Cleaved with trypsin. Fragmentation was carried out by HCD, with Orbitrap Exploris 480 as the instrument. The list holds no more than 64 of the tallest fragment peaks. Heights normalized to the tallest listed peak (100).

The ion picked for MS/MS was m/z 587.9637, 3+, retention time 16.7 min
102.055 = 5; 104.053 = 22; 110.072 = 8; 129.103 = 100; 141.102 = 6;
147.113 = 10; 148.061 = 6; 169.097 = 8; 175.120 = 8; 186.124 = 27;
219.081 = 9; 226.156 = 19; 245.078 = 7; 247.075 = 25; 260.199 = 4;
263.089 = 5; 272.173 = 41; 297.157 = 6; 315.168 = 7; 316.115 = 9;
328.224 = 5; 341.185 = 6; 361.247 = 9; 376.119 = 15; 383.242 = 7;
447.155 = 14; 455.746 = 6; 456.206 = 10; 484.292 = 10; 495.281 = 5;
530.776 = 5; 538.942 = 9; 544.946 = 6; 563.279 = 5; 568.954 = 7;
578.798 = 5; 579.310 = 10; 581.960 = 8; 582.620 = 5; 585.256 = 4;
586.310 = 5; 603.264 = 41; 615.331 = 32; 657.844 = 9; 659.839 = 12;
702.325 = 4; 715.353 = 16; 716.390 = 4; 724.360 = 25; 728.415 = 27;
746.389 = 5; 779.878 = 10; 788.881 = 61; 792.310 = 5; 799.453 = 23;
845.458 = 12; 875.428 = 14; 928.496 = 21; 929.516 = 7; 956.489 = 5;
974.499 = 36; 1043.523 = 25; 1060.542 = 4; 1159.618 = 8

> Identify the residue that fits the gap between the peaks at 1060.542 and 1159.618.
Delta = 99.076; match: valine (V) (residue mass 99.068).

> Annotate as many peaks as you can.
102.055 = imm(E); 148.061 = y1; 169.097 = b2-NH3; 186.124 = b2; 245.078 = y2-H2O; 263.089 = y2; 297.157 = b3-H2O; 315.168 = b3; 341.185 = int(PKD); 530.776 = b9^2; 568.954 = y14^3; 581.960 = precursor-H2O^3; 585.256 = y5-H2O; 603.264 = y5; 659.839 = y11^2; 715.353 = y12-H2O^2; 724.360 = y12^2; 779.878 = y13-H2O^2; 788.881 = y13^2; 1043.523 = b9-NH3; 1060.542 = b9; 1159.618 = b10

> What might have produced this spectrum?
GKEEFIRAEVPKDDE
Est. probability: 99%